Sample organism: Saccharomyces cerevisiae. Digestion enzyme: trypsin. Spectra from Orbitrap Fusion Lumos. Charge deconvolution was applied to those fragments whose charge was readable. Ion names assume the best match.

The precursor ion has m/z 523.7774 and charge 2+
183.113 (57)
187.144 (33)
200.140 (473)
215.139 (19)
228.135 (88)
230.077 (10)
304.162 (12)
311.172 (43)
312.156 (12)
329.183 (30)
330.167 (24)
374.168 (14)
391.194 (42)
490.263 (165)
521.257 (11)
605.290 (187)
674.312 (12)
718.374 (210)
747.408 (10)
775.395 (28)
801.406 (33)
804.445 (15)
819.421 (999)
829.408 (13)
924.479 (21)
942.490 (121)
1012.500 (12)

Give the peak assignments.
304.162 y2, 391.194 y3, 490.263 y4, 605.290 y5, 718.374 y6, 819.421 y7, 228.135 b2, 329.183 b3, 374.168 y3-NH3, 801.406 y7-H2O, 311.172 b3-H2O, 312.156 b3-NH3, 200.140 a2, 187.144 internal-IT-CO, 215.139 internal-IT, 330.167 internal-TLD

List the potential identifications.
NITLDVSER
Confidence: very strong

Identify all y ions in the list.
y2, y3, y4, y5, y6 and y7.

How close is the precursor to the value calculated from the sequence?
Error -0.1 ppm vs. calculated m/z 523.7775.

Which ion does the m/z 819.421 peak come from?
m/z 819.421 is assigned as y7, that is, the last 7 residues (TLDVSER), charge 1+.

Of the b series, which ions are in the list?
b2 and b3.